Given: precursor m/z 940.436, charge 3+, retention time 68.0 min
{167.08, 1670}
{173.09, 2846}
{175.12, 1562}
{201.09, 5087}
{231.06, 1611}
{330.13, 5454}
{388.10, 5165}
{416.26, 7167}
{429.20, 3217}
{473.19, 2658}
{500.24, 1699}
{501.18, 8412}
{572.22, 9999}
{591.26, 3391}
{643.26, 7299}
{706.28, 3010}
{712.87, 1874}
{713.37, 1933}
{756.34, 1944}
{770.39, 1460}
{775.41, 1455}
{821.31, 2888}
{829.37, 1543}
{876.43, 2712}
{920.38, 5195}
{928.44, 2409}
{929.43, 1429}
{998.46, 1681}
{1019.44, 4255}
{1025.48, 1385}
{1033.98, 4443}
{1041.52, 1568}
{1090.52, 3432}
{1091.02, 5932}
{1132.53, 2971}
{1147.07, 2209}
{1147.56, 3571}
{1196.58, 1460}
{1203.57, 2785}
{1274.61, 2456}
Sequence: AEEVILAEDET[Phospho]DVEQRHPFDGALR (99%)
Chemical formula: C117H184N33O46P
Matched intensity: 42%
Bonds covered: 8 of 23
Precursor neutral mass: 2818.286 Da
Fragment ions: 175.12 -> y1; 416.26 -> y4; 775.41 -> y7; 712.87 -> y12^2; 770.39 -> y13^2; 201.09 -> b2; 330.13 -> b3; 429.20 -> b4; 876.43 -> y15-98^2; 998.46 -> y17-98^2; 1033.98 -> y18-98^2; 1090.52 -> y19-98^2; 1147.07 -> y20-98^2; 173.09 -> a2; 713.37 -> y12^2 isotope; 1091.02 -> y19-98^2 isotope; 1147.56 -> y20-98^2 isotope

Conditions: This sample is of Mus musculus origin. Recorded for this sample: strain: C57; material: sensorimotor cortex homogenate; treatment: alpha-synuclein preformed fibrils; time: 3 months post-injection; extract: phosphopeptide enrichment (PolyMAC). The enzyme used for digestion was trypsin. Acquisition details: instrument Orbitrap Fusion Lumos, fragmentation HCD.